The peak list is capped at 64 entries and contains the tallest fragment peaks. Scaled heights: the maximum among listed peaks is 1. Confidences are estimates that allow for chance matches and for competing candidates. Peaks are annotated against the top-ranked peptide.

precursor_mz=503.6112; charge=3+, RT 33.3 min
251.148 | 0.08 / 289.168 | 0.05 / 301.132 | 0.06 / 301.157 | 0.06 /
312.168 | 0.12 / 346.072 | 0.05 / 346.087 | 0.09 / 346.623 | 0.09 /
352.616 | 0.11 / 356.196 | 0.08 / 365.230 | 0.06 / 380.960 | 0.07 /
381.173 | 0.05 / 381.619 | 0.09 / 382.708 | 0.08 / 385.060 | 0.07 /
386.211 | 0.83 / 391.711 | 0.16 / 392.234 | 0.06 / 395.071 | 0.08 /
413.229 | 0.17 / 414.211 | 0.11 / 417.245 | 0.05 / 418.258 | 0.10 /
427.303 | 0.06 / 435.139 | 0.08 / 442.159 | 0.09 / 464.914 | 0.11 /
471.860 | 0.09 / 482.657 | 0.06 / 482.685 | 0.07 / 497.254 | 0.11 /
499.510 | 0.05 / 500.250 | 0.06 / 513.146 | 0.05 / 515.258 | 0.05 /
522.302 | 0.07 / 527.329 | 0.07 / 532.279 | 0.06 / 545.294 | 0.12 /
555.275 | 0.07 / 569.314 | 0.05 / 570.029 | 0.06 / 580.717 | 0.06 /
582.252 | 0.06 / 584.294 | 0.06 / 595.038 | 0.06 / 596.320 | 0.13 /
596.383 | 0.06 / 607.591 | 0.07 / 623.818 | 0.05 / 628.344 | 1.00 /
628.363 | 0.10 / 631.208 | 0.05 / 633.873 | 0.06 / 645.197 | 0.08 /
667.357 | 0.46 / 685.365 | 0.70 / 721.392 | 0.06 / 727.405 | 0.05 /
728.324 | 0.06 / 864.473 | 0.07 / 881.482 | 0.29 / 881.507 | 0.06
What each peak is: 386.211 [y4], 515.258 [y5 +E], 628.344 [y6 +I], 727.405 [y7 +V], 301.132 [b2 +YH], 414.211 [b3 +L], 685.365 [b6 +ISA], 391.711 [b7++ +P], 881.482 [b8 +V], 497.254 [y5-H2O], 596.320 [b5-H2O], 667.357 [b6-H2O], 382.708 [b7-H2O++], 251.148 [HL internal]
Candidate: YHLISAPVIEPGGR
Estimated probability: 0.99
Alternatives: none in contention
Chemical formula: C69H109N19O19 | Monoisotopic mass: 1507.8147 Da | Precursor error: -1.9 ppm | Share of listed intensity explained: 53% | From protein: Magnesium transporter MgtE (CCNA_02256, A0A0H3CA80) | Measured neutral mass: 1507.812 Da

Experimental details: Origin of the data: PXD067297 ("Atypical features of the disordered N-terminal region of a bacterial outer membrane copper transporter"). The specimen is from Caulobacter vibrioides NA1000. The sample: strain: NA1000; medium: PYE. Digestion was done with trypsin. Data acquired on timsTOF Pro.